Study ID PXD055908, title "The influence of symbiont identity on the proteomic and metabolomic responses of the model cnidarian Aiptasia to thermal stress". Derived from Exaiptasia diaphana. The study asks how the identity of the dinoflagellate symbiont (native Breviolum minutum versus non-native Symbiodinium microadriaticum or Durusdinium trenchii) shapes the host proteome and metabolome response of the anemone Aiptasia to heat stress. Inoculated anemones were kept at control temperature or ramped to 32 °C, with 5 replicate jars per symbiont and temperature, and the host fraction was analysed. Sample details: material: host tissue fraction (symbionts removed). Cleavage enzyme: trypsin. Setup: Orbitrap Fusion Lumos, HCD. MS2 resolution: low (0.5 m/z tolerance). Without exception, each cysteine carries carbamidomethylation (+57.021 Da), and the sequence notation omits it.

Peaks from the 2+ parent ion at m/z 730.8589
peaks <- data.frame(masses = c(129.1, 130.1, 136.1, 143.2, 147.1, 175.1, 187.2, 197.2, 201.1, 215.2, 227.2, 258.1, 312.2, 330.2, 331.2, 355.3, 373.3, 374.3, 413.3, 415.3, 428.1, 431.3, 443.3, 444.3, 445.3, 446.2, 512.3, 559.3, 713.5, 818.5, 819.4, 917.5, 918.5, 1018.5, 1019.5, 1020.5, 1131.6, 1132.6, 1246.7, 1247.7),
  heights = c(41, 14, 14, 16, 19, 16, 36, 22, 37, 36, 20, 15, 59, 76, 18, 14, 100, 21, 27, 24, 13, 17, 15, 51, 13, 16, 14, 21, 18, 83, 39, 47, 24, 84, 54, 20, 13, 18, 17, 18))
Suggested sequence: ITDITVSGDDAPEK (confidence 0.99)
Modifications: none
Chemical formula: C61H101N15O26
Calculated monoisotopic mass: 1459.7042 Da
Mass error: -0.7 ppm
Intensity explained: 76%
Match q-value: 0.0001
Observed mass: 1459.703 Da
Peak annotations: 129.1 -> y1-H2O, 147.1 -> y1, 187.2 -> a2, 197.2 -> b2-H2O, 215.2 -> b2, 258.1 -> y2-H2O, 312.2 -> b3-H2O, 330.2 -> b3, 355.3 -> y3-H2O, 373.3 -> y3, 374.3 -> y3+i, 415.3 -> a4, 443.3 -> b4, 444.3 -> y4, 445.3 -> y4+i, 559.3 -> y5, 818.5 -> y8, 819.4 -> y8+i, 917.5 -> y9, 918.5 -> y9+i, 1018.5 -> y10, 1019.5 -> y10+i, 1131.6 -> y11, 1246.7 -> y12